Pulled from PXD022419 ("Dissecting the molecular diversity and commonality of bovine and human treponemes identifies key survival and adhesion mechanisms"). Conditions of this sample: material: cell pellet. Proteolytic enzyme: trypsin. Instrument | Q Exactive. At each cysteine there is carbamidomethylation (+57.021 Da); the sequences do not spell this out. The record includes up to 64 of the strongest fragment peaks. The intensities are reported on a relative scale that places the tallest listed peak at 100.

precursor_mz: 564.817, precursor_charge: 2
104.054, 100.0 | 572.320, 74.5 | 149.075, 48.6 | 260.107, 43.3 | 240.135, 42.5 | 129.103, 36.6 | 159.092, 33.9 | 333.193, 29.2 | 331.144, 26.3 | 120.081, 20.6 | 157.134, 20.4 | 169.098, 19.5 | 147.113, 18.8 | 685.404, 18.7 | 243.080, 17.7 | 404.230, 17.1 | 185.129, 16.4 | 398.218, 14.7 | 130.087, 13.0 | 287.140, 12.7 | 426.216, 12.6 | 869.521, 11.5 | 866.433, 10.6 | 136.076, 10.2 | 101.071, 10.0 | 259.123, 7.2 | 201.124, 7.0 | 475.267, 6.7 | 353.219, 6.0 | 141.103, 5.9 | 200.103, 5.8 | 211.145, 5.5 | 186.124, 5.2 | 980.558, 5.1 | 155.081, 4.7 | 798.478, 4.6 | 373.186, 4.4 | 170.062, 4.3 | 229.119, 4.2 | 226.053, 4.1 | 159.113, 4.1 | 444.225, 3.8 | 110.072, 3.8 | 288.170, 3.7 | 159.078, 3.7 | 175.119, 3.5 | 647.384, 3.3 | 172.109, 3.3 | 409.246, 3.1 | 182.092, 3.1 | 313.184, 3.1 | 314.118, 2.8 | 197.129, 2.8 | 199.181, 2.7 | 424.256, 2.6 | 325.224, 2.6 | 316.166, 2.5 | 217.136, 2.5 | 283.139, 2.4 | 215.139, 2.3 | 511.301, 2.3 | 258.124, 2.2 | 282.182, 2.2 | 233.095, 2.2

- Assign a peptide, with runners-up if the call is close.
  MQAILPAAWK
Conf.: very strong
Close rivals: none

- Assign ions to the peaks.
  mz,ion
147.113,y1
333.193,y2
404.230,y3
475.267,y4
572.320,y5
685.404,y6
869.521,y8
260.107,b2
331.144,b3
444.225,b4
129.103,y1-H2O
130.087,y1-NH3
316.166,y2-NH3
980.558,y9-NH3
243.080,b2-NH3
314.118,b3-NH3
426.216,b4-H2O
141.103,int. PA-CO
157.134,int. AI-CO
169.098,int. PA
172.109,int. QA-CO
185.129,int. AI
200.103,int. QA
211.145,int. LP
240.135,int. PAA
258.124,int. AW
282.182,int. LPA
353.219,int. LPAA
101.071,immonium Q
104.054,immonium M
159.092,immonium W

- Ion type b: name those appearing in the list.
  b2, b3 and b4.

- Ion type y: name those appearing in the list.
  y1, y2, y3, y4, y5, y6 and y8.